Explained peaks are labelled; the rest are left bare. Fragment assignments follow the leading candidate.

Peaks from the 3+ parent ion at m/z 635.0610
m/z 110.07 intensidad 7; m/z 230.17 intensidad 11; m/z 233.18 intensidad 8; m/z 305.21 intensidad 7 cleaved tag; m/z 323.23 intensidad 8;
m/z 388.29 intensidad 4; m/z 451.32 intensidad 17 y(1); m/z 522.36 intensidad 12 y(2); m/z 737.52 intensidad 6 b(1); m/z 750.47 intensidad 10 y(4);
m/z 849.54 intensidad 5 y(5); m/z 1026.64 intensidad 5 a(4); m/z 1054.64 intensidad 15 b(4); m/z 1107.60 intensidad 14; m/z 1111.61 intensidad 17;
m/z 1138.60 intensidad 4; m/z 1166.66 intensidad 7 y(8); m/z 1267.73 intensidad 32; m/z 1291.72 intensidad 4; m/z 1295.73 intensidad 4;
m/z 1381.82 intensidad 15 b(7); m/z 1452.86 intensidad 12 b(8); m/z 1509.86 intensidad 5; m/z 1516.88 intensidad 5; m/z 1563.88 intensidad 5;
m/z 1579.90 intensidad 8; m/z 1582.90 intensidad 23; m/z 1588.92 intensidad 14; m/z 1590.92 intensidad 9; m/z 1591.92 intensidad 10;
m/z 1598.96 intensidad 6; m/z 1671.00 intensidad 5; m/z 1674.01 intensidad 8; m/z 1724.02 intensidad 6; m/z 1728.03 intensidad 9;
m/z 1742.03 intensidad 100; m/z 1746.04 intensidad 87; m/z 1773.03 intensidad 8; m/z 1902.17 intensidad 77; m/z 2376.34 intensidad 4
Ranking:
* (tmtpro)-K(tmtpro)TSEVDLAK(tmtpro) (confidence 99%)
Modified residues: a TMTpro tag on the N-terminus, a TMTpro tag on K1 and a TMTpro tag on K9 | Theoretical neutral mass: 1902.1608 Da | Precursor mass error: +0.2 ppm | Explained intensity: 18% | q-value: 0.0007 | Protein match: Programmed cell death 6-interacting protein (Pdcd6ip, Q9QZA2) | Organism: Rattus norvegicus | Observed mass: 1902.161 Da | Residues the ladder does not order: T2-E4, D6-L7

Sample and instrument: Sample origin: Rattus norvegicus. Sample details: material: hippocampus; time: aged (70 weeks old at start); tmt mix: ethanol gavage and water gavage rats; fraction: 7. The protease used was trypsin. Note that the instrument was Q Exactive HF.